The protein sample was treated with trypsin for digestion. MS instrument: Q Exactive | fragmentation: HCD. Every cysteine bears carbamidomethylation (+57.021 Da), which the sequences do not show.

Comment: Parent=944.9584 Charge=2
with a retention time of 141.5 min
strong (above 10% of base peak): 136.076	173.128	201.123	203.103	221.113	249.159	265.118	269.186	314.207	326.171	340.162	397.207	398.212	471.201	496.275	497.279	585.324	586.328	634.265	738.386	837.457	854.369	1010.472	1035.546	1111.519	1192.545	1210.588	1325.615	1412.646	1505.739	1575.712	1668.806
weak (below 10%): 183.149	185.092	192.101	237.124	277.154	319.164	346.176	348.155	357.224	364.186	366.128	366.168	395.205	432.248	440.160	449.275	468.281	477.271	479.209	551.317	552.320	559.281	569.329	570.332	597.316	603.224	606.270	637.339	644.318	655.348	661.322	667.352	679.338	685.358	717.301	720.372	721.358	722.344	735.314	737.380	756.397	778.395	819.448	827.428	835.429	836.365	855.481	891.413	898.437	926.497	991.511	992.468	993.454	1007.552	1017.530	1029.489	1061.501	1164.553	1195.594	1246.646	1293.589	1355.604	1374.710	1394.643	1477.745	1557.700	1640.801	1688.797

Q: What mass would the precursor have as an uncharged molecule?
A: 1887.902 Da [(m/z − 1.00728) × 2].

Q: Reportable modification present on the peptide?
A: No, none.

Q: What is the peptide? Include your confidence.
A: SLLYSDITRPGGNMYTT (confidence 0.99)

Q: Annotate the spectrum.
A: 136.076 Imm-Y, 173.128 a2, 201.123 b2, 203.103 y2-H2O, 221.113 y2, 314.207 b3, 346.176 internal LYS-H2O, 364.186 internal LYS, 366.128 internal YSD, 366.168 y3-H2O, 449.275 a4, 477.271 b4, 661.322 b6-H2O, 1210.588 y11, 1325.615 y12, 1374.710 b13, 1394.643 y13-H2O, 1412.646 y13, 1477.745 a14, 1505.739 b14, 1557.700 y14-H2O, 1575.712 y14, 1640.801 a15, 1668.806 b15, 1688.797 y15

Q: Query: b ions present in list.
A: b2, b3, b4, b13, b14 and b15.